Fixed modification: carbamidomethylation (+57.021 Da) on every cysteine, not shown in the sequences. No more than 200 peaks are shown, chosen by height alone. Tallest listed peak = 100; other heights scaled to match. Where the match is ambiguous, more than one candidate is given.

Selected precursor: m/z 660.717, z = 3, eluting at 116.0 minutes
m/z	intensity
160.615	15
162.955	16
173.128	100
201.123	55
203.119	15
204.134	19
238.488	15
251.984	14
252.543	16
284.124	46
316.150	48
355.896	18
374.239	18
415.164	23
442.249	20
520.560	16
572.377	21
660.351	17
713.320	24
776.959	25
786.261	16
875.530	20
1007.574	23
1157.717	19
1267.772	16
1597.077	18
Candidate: TVDLPGEVGKADILVVGIGK
Est. probability: 90%
Mods: none | Elemental formula: C89H154N22O28 | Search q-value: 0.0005 | Source protein: C-1-tetrahydrofolate synthase, cytoplasmic (MTHFD1, A0A671XDP8) | Position in protein: 198-217 | Measured neutral mass: 1979.129 Da | Stretches of unproven order: T1-V2, L4-L14, G17-I18, G19-K20
What each peak is:
y2: 204.134
y4: 374.239
y6: 572.377
b2: 201.123
b3: 316.150
a2: 173.128
internal-PGE: 284.124

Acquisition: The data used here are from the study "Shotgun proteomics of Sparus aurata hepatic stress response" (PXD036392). This sample is of Sparus aurata origin. Conditions of this sample: material: liver; trial: overcrowding; time: 54 days. Enzyme: trypsin. Instrument used: Q Exactive.